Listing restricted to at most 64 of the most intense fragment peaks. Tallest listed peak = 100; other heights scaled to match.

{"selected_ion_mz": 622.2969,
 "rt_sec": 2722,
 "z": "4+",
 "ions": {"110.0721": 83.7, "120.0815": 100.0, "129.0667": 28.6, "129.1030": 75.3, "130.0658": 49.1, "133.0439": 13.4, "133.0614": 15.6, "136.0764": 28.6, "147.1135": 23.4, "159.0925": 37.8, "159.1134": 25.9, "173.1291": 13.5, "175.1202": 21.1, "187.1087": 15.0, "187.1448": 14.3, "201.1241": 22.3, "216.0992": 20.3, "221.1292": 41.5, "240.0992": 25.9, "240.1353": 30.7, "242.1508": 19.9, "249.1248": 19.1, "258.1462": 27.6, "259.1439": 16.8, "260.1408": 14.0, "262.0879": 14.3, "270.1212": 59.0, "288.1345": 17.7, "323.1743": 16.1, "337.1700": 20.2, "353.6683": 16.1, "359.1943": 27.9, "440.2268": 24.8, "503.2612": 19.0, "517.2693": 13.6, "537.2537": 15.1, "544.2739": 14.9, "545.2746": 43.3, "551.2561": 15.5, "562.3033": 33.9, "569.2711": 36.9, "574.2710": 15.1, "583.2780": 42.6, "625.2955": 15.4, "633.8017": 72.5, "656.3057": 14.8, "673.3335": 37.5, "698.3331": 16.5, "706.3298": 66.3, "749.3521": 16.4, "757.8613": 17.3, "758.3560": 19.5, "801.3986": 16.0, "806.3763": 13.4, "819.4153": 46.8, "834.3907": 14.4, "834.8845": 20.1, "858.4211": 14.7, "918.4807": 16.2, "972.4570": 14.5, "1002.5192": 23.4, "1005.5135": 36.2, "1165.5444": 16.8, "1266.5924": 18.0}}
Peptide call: KETWQQGNTFTC[Carbamidomethyl]SVLHEGLHN (confidence 99%)
Modified residues: carbamidomethylation on C12 | Formula: C107H160N32O35S | Share of listed intensity explained: 73% | Backbone bonds with an ion: 18 of 20 | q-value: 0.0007 | Termini: one end was not made by the enzyme
Peaks accounted for: y1 at 133.0614, y2 at 270.1212, y4 at 440.2268, y5 at 569.2711, y6 at 706.3298, y6 2+ at 353.6683, y7 at 819.4153, y8 at 918.4807, y9 at 1005.5135, y9 2+ at 503.2612, y10 at 1165.5444, y10 2+ at 583.2780, y11 at 1266.5924, y11 2+ at 633.8017, y13 2+ at 757.8613, b2 at 258.1462, b3 at 359.1943, b4 at 545.2746, b5 at 673.3335, b5 2+ at 337.1700, b6 at 801.3986, b7 at 858.4211, b8 at 972.4570, b9 2+ at 537.2537, y5-H2O at 551.2561, y10-H2O 2+ at 574.2710, y12-H2O 2+ at 698.3331, y13-NH3 2+ at 749.3521, y14-NH3 2+ at 806.3763, y15-NH3 2+ at 834.8845, b2-H2O at 240.1353, b5-NH3 at 656.3057, internal SV-CO at 159.1134, internal SV at 187.1087, internal NT at 216.0992, internal TF-CO at 221.1292, internal TF at 249.1248, internal TW-CO at 260.1408, internal TC[Carbamidomethyl] at 262.0879, internal TW at 288.1345, immonium H at 110.0721, immonium F at 120.0815, immonium C(cam) at 133.0439, immonium W at 159.0925, y13 2+ 13C at 758.3560

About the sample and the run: The sample was obtained from Homo sapiens. For digestion, trypsin was used. Run on Q Exactive, fragmented with HCD.